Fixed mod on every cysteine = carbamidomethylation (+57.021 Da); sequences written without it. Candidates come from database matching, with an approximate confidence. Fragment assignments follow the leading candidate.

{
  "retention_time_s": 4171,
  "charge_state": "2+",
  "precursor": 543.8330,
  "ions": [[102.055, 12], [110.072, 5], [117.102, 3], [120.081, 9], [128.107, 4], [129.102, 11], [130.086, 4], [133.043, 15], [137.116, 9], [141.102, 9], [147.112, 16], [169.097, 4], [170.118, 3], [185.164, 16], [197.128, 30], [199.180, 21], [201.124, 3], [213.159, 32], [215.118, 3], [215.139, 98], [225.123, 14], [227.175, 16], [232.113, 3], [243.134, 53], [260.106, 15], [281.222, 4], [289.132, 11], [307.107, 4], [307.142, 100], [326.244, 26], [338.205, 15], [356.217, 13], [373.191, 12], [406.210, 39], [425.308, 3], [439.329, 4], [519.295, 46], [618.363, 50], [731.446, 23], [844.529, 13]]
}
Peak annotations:
y1+ +K 147.112
y2+ +C 307.142
y3+ +V 406.210
y4+ +L 519.295
y5+ +V 618.363
y6+ +L 731.446
y7+ +L 844.529
b2+ +EL 243.134
b3+ +L 356.217
y1-H2O+ 129.102
y1-NH3+ 130.086
y2-H2O+ 289.132
b2-H2O+ 225.123
b3-H2O+ 338.205
a1+ 102.055
a2+ 215.139
internal LV-CO 185.164
internal LL-CO 199.180
internal LV 213.159
internal LL 227.175
internal VC-CO 232.113
internal VC 260.106
internal LLV 326.244
internal LVC 373.191
internal LVLV 425.308
internal LLLV 439.329
imm. C(cam) 133.043
Possible peptides:
1) ELLLVLVCK (0.99)
Mods: only the fixed ones
Formula: C50H91N11O13S
Theoretical neutral mass: 1085.6519 Da
Matched intensity: 88%
Bonds covered: 7 of 8

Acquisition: The sample was sourced from Homo sapiens. Sample details: strain: HEK293T; material: nuclear extract pull-down; extract: mononucleosome pull-down, in-gel digest; bait: H2AK119ub1 mononucleosome and unmodified H2A mononucleosome mixed. Protease for the digest: trypsin. The instrument in this experiment was Q Exactive; ions were fragmented by HCD.